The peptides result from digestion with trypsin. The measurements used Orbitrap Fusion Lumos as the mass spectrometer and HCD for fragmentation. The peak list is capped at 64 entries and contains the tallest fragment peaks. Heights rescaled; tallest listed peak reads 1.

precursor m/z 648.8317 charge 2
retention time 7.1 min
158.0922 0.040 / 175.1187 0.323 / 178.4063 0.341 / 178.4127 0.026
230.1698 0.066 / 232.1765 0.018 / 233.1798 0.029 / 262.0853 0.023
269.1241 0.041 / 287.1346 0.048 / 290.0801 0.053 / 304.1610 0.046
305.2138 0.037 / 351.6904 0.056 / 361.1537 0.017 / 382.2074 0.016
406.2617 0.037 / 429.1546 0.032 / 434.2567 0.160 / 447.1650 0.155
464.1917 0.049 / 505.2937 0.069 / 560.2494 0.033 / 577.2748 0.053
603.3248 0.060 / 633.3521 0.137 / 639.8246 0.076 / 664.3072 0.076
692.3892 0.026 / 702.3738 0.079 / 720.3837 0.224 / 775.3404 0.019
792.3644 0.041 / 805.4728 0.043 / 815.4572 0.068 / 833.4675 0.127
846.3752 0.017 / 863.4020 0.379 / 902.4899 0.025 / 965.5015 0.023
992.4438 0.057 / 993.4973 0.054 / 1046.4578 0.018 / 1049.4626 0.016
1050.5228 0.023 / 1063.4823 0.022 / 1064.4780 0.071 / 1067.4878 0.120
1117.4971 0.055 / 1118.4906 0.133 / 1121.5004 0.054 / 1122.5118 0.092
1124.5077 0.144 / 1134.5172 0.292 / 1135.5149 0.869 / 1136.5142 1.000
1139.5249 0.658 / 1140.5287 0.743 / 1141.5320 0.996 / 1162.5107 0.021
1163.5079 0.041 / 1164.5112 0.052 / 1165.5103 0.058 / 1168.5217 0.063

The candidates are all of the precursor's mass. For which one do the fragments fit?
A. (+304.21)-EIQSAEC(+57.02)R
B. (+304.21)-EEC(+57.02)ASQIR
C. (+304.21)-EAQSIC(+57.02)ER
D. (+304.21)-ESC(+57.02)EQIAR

The answer is C, (+304.21)-EAQSIC(+57.02)ER. Matched b and y ions: 5 for A, 3 for B, 13 for C and 3 for D.

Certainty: confident, 99%
Peak identities: 158.0922 (y_1-NH3) | 175.1187 (y_1) | 287.1346 (y_2-NH3) | 304.1610 (y_2) | 305.2138 (cleaved tag) | 361.1537 (internal-SIC(+57.02)) | 406.2617 (a_1) | 434.2567 (b_1) | 447.1650 (y_3-NH3) | 464.1917 (y_3) | 505.2937 (b_2) | 560.2494 (y_4-NH3) | 577.2748 (y_4) | 633.3521 (b_3) | 639.8246 (precursor-H2O++) | 664.3072 (y_5) | 692.3892 (a_4) | 702.3738 (b_4-H2O) | 720.3837 (b_4) | 775.3404 (y_6-NH3) | 792.3644 (y_6) | 805.4728 (a_5) | 815.4572 (b_5-H2O) | 833.4675 (b_5) | 846.3752 (y_7-NH3) | 863.4020 (y_7) | 965.5015 (a_6) | 993.4973 (b_6)